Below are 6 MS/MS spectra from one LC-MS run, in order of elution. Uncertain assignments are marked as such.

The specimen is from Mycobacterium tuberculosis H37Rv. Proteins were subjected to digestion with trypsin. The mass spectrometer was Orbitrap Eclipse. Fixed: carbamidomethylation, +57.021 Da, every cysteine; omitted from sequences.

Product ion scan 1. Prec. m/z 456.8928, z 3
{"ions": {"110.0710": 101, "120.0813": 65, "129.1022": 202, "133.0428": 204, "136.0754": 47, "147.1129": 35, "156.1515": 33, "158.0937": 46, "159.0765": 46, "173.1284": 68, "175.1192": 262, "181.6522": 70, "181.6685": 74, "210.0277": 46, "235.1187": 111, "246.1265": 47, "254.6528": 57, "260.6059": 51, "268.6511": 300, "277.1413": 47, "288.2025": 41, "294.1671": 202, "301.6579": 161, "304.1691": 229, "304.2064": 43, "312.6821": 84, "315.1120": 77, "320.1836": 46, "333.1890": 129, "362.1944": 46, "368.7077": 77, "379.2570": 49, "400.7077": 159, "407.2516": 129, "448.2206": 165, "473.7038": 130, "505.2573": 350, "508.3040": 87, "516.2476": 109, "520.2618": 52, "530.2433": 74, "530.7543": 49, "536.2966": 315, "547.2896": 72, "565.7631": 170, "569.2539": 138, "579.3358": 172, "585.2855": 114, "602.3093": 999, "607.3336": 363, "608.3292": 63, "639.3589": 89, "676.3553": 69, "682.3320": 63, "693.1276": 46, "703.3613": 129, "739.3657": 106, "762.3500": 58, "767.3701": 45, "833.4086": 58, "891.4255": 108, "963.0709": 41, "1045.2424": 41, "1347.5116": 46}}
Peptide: RHLEACPGCLR
Match confidence: very high, 99%
Competing matches: none
Formula: C55H93N21O16S2; Cleavages seen: 8 of 10; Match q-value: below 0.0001; Protein: Anti-sigma factor RshA (rshA, P9WJ69); Position in protein: 48-58; Measured neutral mass: 1367.657 Da
Ions assigned:
602.3093 → y5
607.3336 → b5
505.2573 → y4
536.2966 → b4
268.6511 → b4^2+
175.1192 → y1
304.1691 → b5^2+
133.0428 → immonium C(cam)
294.1671 → b2
579.3358 → a5
301.6579 → y5^2+
407.2516 → b3
585.2855 → y5-17
739.3657 → a6
110.0710 → immonium H
315.1120 → internal CPG
762.3500 → y6
379.2570 → a3
277.1413 → b2-17
158.0937 → y1-17
767.3701 → b6
288.2025 → y2

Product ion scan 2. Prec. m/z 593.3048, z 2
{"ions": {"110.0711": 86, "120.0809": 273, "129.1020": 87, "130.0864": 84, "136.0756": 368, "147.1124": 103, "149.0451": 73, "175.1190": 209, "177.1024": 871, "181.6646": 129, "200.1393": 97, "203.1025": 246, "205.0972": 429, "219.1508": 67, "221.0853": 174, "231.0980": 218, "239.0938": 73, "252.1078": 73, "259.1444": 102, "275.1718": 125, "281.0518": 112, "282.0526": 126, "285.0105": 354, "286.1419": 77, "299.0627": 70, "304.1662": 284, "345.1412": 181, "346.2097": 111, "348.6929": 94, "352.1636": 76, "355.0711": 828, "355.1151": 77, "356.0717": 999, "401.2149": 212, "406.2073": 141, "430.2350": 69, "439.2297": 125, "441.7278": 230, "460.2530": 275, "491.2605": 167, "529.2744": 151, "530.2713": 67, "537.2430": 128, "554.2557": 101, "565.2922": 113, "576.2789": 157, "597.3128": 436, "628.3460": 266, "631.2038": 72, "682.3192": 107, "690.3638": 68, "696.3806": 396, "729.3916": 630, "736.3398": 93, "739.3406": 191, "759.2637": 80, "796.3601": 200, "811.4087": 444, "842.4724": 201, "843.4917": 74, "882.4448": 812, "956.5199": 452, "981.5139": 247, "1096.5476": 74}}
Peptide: GFVADVHNAGAK
Match confidence: very high, 99%
Competing matches: none
Formula: C52H80N16O16; Cleavages seen: 9 of 11; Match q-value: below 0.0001; Protein: Mycolipanoate synthase (msl3, A0A089QRB9); Position in protein: 843-854; Measured neutral mass: 1184.595 Da
Ions assigned:
177.1024 → a2
882.4448 → y9
811.4087 → y8
597.3128 → y6
205.0972 → b2
696.3806 → y7
304.1662 → b3
460.2530 → y5
120.0809 → immonium F
981.5139 → y10
441.7278 → y9^2+
491.2605 → y10^2+
406.2073 → y8^2+
275.1718 → y3
346.2097 → y4
147.1124 → y1
200.1393 → y2-18
348.6929 → y7^2+
129.1020 → y1-18
110.0711 → immonium H
130.0864 → y1-17
286.1419 → internal VAD
352.1636 → internal DVH
Likely interfering peptide: TENLTVQPER (2+, m/z 593.81): y1 175.1190, b2 231.0980, b3 345.1412, y3 401.2149, y4 529.2744, y5 628.3460, y6 729.3916, y7 842.4724, y8 956.5199

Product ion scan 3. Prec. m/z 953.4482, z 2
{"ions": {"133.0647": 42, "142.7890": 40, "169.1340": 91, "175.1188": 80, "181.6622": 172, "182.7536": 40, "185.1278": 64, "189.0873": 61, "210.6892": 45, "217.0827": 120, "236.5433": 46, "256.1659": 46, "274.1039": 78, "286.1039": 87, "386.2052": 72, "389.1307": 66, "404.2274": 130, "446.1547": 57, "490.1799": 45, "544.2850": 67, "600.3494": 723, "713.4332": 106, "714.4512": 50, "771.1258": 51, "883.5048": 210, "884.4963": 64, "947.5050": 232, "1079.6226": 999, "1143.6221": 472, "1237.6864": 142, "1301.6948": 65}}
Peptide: SESADDGTPVSM(ox)IPVSAAR
Match confidence: very high, 99%
Competing matches: none
Formula: C77H128N22O32S; Cleavages seen: 9 of 18; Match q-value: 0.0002; Protein: ESX-1 secretion-associated protein EspK (espK, P9WJC1); Position in protein: 448-466; Measured neutral mass: 1904.882 Da
Ions assigned:
1079.6226 → y11-64
600.3494 → y6
1143.6221 → y11
947.5050 → y9
883.5048 → y9-64
1237.6864 → y13-64
404.2274 → y4
217.0827 → b2
713.4332 → y7
286.1039 → b3-18
175.1188 → y1
274.1039 → internal SAD
544.2850 → internal PVSM(ox)I
389.1307 → internal SADD
1301.6948 → y13
189.0873 → a2
490.1799 → b5

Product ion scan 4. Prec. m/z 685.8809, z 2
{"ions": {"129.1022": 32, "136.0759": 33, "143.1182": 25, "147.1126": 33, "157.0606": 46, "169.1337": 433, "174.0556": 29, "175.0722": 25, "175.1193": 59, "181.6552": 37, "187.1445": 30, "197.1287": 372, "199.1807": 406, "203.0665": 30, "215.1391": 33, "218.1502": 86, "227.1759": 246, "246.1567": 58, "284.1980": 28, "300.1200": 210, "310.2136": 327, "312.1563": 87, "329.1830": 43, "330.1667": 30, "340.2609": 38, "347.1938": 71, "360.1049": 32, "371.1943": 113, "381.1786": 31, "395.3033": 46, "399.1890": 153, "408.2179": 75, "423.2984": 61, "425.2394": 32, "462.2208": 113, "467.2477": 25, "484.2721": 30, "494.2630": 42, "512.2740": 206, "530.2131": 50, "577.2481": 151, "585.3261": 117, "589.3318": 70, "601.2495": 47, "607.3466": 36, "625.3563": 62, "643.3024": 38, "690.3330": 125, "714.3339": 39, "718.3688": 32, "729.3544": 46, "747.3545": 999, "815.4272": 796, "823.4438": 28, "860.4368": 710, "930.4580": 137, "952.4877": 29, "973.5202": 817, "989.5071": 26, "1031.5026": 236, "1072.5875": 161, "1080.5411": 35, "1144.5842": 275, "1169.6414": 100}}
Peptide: LILTDPETIEAR
Match confidence: very high, 99%
Competing matches: none
Formula: C60H103N15O21; Cleavages seen: 8 of 11; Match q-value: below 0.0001; Protein: ESX-5 secretion system protein EccA5 (eccA5, P9WPI1); Position in protein: 267-278; Measured neutral mass: 1369.747 Da
Ions assigned:
815.4272 → y7
199.1807 → a2
1144.5842 → y10
227.1759 → b2
1031.5026 → y9
930.4580 → y8
312.1563 → internal LTD-18
408.2179 → y7^2+
589.3318 → y5
423.2984 → b4-18
175.1193 → y1
246.1567 → y2
340.2609 → b3
718.3688 → y6
330.1667 → internal LTD

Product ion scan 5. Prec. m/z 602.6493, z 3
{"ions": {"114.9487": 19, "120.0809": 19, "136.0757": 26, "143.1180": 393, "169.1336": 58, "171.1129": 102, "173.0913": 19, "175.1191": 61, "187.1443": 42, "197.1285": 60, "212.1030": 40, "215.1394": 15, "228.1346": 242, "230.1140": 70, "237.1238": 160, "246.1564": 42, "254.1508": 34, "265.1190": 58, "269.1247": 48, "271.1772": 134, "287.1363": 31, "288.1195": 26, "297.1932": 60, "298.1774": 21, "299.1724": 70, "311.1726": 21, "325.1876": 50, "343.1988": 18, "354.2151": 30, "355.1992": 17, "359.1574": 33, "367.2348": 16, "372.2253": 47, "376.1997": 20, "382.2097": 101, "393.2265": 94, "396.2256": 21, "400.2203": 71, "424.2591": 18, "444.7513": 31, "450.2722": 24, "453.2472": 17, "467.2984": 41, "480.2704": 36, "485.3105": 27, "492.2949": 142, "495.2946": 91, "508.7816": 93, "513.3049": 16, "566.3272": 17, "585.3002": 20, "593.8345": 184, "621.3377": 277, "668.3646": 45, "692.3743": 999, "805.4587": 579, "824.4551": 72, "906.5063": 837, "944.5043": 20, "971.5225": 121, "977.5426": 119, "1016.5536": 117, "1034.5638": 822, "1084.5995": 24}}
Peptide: TYVATDAIFGVGHIWR
Match confidence: high, 90%
Competing matches: none
Formula: C85H124N22O22; Cleavages seen: 6 of 15; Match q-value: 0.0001; Protein: NAD-specific glutamate dehydrogenase (gdh, O53203); Position in protein: 1375-1390; Measured neutral mass: 1804.926 Da
Ions assigned:
237.1238 → a2
971.5225 → y8
824.4551 → y7
175.1191 → y1
265.1190 → b2
668.3646 → y5
136.0757 → immonium Y
1084.5995 → y9
120.0809 → immonium F
Likely interfering peptide: GIGATIAEVFAR (2+, m/z 602.84): b2 171.1129, b3 228.1346, y2 246.1564, b4 299.1724, y3 393.2265, b5 400.2203, y4 492.2949, b6 513.3049, y5 621.3377, y6 692.3743, y7 805.4587, y8 906.5063, y9 977.5426, y10 1034.5638

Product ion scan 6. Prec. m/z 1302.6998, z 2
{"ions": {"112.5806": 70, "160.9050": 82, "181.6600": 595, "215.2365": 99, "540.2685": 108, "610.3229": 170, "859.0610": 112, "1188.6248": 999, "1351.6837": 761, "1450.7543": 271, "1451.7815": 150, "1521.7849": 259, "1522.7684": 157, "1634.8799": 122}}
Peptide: ITVNELAQTLAVYPSLSGSITEAAR
Match confidence: low, 60%
Competing matches: none
Measured neutral mass: 2603.385 Da
Ions assigned:
1188.6248 → y12
1351.6837 → y13
1450.7543 → y14
1521.7849 → y15
1634.8799 → y16
540.2685 → b5-17